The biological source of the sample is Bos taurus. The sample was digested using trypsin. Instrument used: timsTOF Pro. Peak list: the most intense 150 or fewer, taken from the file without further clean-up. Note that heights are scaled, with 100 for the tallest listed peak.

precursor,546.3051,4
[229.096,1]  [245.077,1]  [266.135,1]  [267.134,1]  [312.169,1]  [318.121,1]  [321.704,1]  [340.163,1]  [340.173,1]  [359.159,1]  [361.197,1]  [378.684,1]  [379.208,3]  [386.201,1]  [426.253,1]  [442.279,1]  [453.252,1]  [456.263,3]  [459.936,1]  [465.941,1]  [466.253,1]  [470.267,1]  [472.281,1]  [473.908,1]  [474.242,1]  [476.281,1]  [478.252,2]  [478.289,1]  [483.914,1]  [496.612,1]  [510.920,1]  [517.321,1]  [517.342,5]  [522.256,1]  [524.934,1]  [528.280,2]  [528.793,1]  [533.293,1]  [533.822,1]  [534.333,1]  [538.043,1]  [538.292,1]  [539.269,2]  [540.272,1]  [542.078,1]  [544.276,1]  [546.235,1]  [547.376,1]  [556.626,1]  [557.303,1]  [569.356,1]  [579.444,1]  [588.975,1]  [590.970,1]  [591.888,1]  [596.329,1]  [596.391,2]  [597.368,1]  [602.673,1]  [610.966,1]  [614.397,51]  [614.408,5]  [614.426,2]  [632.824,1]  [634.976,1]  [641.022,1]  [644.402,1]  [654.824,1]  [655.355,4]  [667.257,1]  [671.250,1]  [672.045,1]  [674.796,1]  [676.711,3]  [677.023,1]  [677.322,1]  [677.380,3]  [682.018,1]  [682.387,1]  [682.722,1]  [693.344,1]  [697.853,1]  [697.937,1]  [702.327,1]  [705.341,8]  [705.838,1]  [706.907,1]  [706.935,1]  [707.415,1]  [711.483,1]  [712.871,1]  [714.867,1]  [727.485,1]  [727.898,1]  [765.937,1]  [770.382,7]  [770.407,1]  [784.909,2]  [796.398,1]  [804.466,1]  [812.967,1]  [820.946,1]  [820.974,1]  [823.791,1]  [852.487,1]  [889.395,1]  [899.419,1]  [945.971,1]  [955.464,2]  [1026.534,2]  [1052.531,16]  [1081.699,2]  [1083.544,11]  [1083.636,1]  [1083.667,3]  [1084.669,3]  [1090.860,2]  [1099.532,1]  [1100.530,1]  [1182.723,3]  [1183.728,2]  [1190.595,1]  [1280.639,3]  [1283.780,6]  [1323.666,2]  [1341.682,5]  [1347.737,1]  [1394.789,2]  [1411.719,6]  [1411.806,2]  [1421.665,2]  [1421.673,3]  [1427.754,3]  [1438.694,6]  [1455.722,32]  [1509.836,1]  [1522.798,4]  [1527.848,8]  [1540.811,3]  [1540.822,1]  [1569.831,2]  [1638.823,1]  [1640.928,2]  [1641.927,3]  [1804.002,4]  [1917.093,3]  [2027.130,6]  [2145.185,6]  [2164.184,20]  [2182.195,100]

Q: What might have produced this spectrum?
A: HQLYIDETVKNNIPTKLR (confidence 99%)

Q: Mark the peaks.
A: 517.342 -> y4, 614.397 -> y5 +P, 727.485 -> y6 +I, 478.289 -> y8++ +NN, 1083.667 -> y9 +K, 1182.723 -> y10 +V, 1283.780 -> y11 +T, 706.907 -> y12++ +E, 1527.848 -> y13 +D, 1640.928 -> y14 +I, 820.974 -> y14++, 1804.002 -> y15 +Y, 1917.093 -> y16 +L, 682.387 -> y17+++ +Q, 379.208 -> b3 +HQL, 655.355 -> b5 +YI, 770.382 -> b6 +D, 899.419 -> b7 +E, 1099.532 -> b9 +TV, 1341.682 -> b11 +KN, 1455.722 -> b12 +N, 784.909 -> b13++ +I, 596.391 -> y5-H2O, 597.368 -> y5-NH3, 533.822 -> y9-NH3++, 1394.789 -> y12-H2O, 1509.836 -> y13-H2O, 2027.130 -> y17-H2O, 361.197 -> b3-H2O, 1323.666 -> b11-H2O, 1438.694 -> b12-NH3, 2182.195 -> precursor, 682.722 -> y17+++ 13C, 1084.669 -> y9 13C, 1100.530 -> b9 13C, 1183.728 -> y10 13C, 1641.927 -> y14 13C

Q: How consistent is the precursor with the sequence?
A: We calculate m/z 546.3049, so the error is +0.3 ppm.

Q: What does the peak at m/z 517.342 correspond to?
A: The peak at m/z 517.342 comes from y4, that is, the last 4 residues (TKLR), charge 1+.